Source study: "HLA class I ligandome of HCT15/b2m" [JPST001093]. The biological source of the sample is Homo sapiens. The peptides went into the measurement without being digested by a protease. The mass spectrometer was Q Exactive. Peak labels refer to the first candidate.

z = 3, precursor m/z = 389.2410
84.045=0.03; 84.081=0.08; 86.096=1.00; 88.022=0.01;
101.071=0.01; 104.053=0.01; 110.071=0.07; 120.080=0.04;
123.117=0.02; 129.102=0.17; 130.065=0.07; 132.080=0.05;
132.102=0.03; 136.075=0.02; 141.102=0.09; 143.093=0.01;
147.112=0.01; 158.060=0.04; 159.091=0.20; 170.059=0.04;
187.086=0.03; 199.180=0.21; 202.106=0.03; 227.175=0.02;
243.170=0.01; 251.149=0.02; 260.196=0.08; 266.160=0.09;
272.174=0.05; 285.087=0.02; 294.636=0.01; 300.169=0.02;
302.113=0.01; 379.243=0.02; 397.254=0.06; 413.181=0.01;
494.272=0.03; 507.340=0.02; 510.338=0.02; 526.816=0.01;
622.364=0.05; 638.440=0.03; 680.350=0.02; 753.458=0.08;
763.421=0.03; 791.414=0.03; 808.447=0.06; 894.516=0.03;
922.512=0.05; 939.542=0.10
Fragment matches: {"imm K-NH3": 84.08, "imm L/I": 86.10, "imm H": 110.07, "y(1)+": 132.10, "imm W": 159.09, "a(2)+": 199.18, "b(2)+": 227.18, "y(2)-NH3+": 243.17, "internal-IH": 251.15, "y(2)+": 260.20, "internal-HK": 266.16, "internal-LW-CO": 272.17, "internal-LW": 300.17, "internal-WD": 302.11, "y(3)-H2O+": 379.24, "y(3)+": 397.25, "internal-DKIH": 494.27, "internal-KIHK": 507.34, "y(4)+": 510.34, "y(8)++": 526.82, "y(5)+": 638.44, "y(6)+": 753.46, "y(7)-NH3+": 922.51, "y(7)+": 939.54}
First choice: LLWDKIHKL
Reliability: 0.99
Mods: none
Precursor mass error: -0.6 ppm
Matched intensity: 71%
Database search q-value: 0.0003
Protein match: 5'-nucleotidase domain-containing protein 3 (NT5DC3, Q86UY8)
Neutral mass: 1164.701 Da
Stretches of unproven order: none